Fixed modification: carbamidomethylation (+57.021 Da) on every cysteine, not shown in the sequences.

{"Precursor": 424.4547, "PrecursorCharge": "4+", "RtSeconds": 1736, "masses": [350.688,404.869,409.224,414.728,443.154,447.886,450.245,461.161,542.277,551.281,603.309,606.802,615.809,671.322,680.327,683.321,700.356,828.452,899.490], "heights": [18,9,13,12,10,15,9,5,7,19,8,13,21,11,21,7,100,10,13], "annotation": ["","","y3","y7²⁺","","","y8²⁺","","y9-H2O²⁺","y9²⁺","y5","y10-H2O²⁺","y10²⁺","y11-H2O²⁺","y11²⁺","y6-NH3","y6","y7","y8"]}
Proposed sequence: TSFEEW[+15.9949]AKPGHFSR
Confidence: 0.90
Alternative assignments: n/a
Calculated mass: 1693.7849 Da | Precursor mass error: +2.8 ppm | Explained intensity: 82% | Bond coverage: 8 of 13 | Source protein: Photosystem I P700 chlorophyll a apoprotein A1 (psaA, P56766) | Stretches of unproven order: T1-F3, G10-H11, F12-R14

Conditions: The biological material was derived from Arabidopsis thaliana. Experimental condition: strain: Col-0; time: 2.5 weeks growth; medium: soil, 16 hour photoperiod. Cleaved with trypsin. The measurements were made on Q Exactive.